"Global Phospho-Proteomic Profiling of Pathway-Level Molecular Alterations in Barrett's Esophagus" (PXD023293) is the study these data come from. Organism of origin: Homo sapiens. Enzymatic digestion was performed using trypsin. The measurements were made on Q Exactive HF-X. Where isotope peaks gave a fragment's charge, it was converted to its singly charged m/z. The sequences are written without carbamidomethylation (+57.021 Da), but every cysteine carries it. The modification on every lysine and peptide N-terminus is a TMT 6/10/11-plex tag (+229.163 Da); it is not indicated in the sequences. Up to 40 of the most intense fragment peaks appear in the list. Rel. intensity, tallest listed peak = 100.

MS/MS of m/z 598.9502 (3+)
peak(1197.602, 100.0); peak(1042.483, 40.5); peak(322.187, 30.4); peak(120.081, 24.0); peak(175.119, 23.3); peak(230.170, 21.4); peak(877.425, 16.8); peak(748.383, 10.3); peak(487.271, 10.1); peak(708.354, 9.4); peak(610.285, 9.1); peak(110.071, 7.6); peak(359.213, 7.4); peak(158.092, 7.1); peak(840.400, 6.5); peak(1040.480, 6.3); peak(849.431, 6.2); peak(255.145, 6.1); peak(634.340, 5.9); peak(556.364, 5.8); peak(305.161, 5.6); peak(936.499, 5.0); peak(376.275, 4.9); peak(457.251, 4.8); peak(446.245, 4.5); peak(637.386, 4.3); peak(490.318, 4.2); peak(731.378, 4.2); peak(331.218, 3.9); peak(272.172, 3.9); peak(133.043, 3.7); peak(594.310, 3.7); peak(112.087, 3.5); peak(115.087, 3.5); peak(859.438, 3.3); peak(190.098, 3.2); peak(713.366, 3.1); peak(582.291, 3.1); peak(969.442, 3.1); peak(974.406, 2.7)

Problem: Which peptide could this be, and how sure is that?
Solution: YGCFCGLGGHGQPR
Confidence: firm

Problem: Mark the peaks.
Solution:
y1	175.119
y2	272.172
y4	457.251
y5	594.310
y7	708.354
b3	610.285
b6	974.406
y1-NH3	158.092
y2-NH3	255.145
a3	582.291
immonium H	110.071
immonium R-NH3	112.087
immonium F	120.081
immonium C(cam)	133.043
intact tag	230.170

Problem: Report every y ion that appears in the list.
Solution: y1, y2, y4, y5 and y7.